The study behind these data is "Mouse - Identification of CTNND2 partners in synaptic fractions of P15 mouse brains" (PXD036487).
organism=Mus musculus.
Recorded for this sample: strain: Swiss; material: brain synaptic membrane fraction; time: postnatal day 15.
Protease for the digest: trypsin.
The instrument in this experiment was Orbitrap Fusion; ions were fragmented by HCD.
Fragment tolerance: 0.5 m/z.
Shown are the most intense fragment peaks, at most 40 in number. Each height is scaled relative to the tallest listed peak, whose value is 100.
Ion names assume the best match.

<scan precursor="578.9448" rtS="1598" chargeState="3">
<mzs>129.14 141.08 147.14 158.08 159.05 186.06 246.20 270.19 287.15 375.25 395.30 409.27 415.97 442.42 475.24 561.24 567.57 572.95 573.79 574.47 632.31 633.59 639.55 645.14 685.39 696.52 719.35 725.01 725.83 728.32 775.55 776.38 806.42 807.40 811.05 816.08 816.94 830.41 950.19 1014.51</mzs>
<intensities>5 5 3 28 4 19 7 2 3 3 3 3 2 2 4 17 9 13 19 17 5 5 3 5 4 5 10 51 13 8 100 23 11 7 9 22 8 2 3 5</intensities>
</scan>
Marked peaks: y2 +AR = 246.20, y3 +E = 375.25, y5 +GE = 561.24, y6 +A = 632.31, y7 +S = 719.35, y8 +S = 806.42, y12++ = 645.14, y13++ +C = 696.52, y14++ +G = 725.01, y15++ +T = 775.55, y16++ +A = 811.05, b2 +NA = 186.06, b3 +T = 287.15, b8 = 830.41, b8++ = 415.97, b3-NH3 = 270.19, a2 or y1-NH3 = 158.08, precursor-H2O+++ = 572.95
Sequence: NATGCLRNVSSAGEEAR, probability 99%
Modified residues: none
Molecular formula: C67H115N25O27S
Calculated monoisotopic mass: 1733.8115 Da
Error: +0.6 ppm
Intensity explained: 62%
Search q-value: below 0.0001
From protein: Catenin delta-2 (Ctnnd2, O35927)
Protein positions: 711-727
Observed mass: 1733.813 Da
Order not fixed by the main ion series: L6-N8, G13-E14, A16-R17